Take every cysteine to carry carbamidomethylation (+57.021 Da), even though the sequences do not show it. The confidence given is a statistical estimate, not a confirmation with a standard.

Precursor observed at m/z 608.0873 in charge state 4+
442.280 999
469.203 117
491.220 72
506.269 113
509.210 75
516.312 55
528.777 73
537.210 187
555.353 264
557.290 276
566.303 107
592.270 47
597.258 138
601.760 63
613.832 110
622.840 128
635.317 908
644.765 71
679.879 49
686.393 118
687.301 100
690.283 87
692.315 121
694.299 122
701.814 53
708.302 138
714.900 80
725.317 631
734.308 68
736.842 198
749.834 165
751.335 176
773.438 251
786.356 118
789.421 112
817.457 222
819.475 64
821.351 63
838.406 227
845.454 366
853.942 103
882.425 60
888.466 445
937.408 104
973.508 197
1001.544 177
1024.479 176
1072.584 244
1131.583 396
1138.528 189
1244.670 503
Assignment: RSVYEPLQTGLIAIDSMIPIGR, probability 0.99
Molecular formula: C108H181N29O32S
Monoisotopic mass: 2428.3148 Da
Error: +2.2 ppm
Matched intensity: 56%
Bonds covered: 11 of 21
Species: Arabidopsis thaliana
Precursor neutral mass: 2428.320 Da
Identified fragments: 442.28 [y4], 773.44 [y7], 888.47 [y8], 1001.54 [y9], 1072.58 [y10], 506.27 [b4], 635.32 [b5], 845.45 [b7], 973.51 [b8], 1131.58 [b10], 566.30 [b10^2], 1244.67 [b11], 622.84 [b11^2], 714.90 [b13^2], 528.78 [b9-18^2], 557.29 [b10-18^2], 613.83 [b11-18^2], 817.46 [a7]

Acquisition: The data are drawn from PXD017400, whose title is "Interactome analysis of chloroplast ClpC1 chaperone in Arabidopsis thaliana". Sample source (organism): Arabidopsis thaliana. Sample details: material: rosette leaf, StrepTactin affinity eluate. Digestion was done with trypsin. Spectra from Q Exactive.